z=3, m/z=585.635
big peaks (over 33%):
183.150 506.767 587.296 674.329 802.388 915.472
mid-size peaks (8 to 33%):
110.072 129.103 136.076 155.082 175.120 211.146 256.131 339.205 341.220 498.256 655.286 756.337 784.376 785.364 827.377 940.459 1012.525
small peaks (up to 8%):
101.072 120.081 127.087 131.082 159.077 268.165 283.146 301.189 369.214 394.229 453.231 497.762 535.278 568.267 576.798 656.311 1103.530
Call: KATIHTYLATSDMFR (near certain)
PTMs: none
Calculated mass: 1753.8821 Da
Backbone bonds with an ion: 8 of 14
Source protein: 2-isopropylmalate synthase (LEU4, P06208)
Protein positions: 150-164
Order taken from the database: K1-T3, I4-T6, S11-D12, M13-F14
Peak labels: y1 = 175.12; y3 = 453.23; y5 = 655.29; y6 = 756.34; y7 = 827.38; y8 = 940.46; y9 = 1103.53; b3 = 301.19; Imm-H = 110.07; Imm-F = 120.08; Imm-Y = 136.08
Likely interfering peptide: TGPLQSPWER [z=2] - b2 = 159.08; b3 = 256.13; b4 = 369.21; y4 = 587.30; y5 = 674.33; y6 = 802.39; y7 = 915.47; y8 = 1012.53

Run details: Source organism: Saccharomyces cerevisiae. Experimental condition: material: mitochondria; genotype: fmp40 deletion; method: Orbitrap Exploris 480, DDA positive mode. Proteolysis was carried out with trypsin. The spectra were recorded with HCD fragmentation.